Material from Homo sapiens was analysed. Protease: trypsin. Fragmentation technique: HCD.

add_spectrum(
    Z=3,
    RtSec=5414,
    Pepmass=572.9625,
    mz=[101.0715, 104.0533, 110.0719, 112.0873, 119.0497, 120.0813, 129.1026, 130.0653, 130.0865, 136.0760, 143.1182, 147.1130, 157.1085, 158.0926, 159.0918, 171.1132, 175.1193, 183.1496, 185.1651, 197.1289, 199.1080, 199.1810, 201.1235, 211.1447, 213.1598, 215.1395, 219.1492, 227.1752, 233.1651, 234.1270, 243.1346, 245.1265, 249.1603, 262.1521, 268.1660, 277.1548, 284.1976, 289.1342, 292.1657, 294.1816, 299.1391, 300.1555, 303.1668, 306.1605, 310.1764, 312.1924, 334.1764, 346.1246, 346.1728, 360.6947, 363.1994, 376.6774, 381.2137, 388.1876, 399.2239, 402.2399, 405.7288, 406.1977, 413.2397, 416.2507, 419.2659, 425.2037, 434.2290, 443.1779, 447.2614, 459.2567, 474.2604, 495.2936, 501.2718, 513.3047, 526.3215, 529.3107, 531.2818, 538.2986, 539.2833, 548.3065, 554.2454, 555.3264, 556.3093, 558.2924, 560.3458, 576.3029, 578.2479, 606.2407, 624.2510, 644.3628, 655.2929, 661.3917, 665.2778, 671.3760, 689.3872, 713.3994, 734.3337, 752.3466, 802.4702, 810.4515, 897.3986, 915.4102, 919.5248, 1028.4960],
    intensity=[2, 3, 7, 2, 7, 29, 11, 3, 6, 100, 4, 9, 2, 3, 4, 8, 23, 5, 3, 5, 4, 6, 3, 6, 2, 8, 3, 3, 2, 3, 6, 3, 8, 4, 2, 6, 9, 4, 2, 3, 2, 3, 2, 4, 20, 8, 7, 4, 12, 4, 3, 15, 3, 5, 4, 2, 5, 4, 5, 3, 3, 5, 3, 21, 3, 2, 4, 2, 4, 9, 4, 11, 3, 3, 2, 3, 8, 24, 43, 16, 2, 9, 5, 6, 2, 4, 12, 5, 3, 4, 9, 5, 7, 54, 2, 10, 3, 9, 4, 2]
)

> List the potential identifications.
ELYLGLLYPTEDYK - confident

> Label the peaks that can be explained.
147.11 -> y1, 310.18 -> y2, 425.20 -> y3, 554.25 -> y4, 655.29 -> y5, 752.35 -> y6, 376.68 -> y6(2+), 915.41 -> y7, 1028.50 -> y8, 243.13 -> b2, 406.20 -> b3, 576.30 -> b5, 689.39 -> b6, 802.47 -> b7, 129.10 -> y1-18, 130.09 -> y1-17, 292.17 -> y2-18, 734.33 -> y6-18, 897.40 -> y7-18, 388.19 -> b3-18, 501.27 -> b4-18, 558.29 -> b5-18, 671.38 -> b6-18, 215.14 -> a2, 548.31 -> a5, 661.39 -> a6, 143.12 -> LG-28 internal, 171.11 -> LG internal, 199.11 -> PT internal, 199.18 -> LL-28 internal, 227.18 -> LL internal, 249.16 -> LY-28 internal, 277.15 -> LY internal, 284.20 -> LGL internal, 334.18 -> YLG internal, 346.12 -> TED internal, 443.18 -> PTED internal, 447.26 -> LYLG internal, 606.24 -> PTEDY internal, 136.08 -> immonium Y

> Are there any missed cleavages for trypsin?
The peptide contains none.

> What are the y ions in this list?
y1, y2, y3, y4, y5, y6, y7 and y8.

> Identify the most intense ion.
Ion: immonium Y. m/z: 136.0760. Corresponds to the immonium ion of tyrosine.